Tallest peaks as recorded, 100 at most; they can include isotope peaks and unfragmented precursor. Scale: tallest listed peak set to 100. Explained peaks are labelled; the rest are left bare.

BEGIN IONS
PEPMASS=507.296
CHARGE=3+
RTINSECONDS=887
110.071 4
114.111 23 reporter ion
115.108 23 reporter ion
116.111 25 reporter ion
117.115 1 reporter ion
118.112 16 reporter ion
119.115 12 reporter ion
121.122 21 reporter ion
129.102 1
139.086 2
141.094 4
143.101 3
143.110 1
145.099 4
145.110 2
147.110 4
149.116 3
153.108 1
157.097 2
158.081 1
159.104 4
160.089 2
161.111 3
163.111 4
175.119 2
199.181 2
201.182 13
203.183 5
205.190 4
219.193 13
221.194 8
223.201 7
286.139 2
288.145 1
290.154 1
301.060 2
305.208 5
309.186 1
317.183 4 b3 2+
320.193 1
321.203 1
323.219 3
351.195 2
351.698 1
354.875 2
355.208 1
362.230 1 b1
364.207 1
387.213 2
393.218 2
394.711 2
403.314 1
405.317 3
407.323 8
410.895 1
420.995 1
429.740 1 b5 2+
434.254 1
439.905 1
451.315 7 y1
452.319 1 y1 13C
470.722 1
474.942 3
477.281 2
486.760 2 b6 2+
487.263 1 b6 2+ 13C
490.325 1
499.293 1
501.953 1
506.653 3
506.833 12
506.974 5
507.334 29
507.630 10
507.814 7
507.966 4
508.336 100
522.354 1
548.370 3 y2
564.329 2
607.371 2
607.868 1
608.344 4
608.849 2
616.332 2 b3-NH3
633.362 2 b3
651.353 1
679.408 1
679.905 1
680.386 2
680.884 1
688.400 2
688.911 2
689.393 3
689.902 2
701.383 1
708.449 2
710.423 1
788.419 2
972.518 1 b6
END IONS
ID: (+304.21)-GRDPQNPK(+304.21) [probable]
Mods: an iTRAQ 8-plex tag on the N-terminus and an iTRAQ 8-plex tag on K8; Elemental formula: C51[13C]14H110N20[15N]2O19; Intensity explained: 28%; Bond coverage: 5 of 7; Species: Penaeus vannamei; Order not fixed by the main ion series: R2-D3, P4-Q5

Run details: Organism of origin: Penaeus vannamei. Sample conditions: material: hepatopancreas; treatment: white spot syndrome virus infection; time: 12 h post infection. The protein sample was treated with trypsin for digestion. Which instrument? Q Exactive HF.